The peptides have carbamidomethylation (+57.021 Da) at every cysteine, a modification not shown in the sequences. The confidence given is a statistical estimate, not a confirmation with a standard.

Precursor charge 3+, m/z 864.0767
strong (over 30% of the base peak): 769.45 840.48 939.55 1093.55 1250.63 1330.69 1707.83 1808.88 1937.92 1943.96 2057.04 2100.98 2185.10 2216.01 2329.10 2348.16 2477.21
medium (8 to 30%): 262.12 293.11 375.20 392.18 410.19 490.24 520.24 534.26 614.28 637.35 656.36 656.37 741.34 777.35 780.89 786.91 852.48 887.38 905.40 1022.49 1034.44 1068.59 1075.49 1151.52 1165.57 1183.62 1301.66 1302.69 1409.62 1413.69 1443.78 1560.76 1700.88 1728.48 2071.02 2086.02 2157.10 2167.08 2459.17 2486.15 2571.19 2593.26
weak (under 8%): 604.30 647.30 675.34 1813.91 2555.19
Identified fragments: y(17) 2216.01 | y(18) 2329.10 | y(16) 2100.98 | y(10) 1250.63 | y(15) 1937.92 | y(13) 1707.83 | y(14) 1808.88 | y(12) 1560.76 | y(11) 1413.69 | b(3) 375.20 | b(18)++ 1151.52 | y(5) 741.34 | y(12)++ 780.89 | IDY internal 392.18 | b(4) 490.24 | y(8)-H2O 1022.49 | y(19)-NH3 2459.17 | b(2) 262.12
Sequence: NFIDYETFFYPLDAIHEWNR - very high
Modifications: none | Calculated mass: 2589.1965 Da | Precursor mass error: +4.6 ppm | Explained intensity: 33% | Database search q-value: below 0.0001 | Measured neutral mass: 2589.208 Da | Order taken from the database: N1-F2, P11-I15, H16-W18, N19-R20

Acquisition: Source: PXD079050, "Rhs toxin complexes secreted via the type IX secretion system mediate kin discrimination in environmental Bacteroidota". The sample is from Chryseobacterium nematophagum. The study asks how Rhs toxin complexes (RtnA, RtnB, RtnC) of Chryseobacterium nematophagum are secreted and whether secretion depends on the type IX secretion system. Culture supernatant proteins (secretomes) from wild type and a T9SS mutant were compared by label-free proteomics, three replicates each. Sample details: material: culture supernatant (secreted proteins); time: overnight culture; extract: TCA precipitation. enzyme=trypsin. Spectra from timsTOF HT.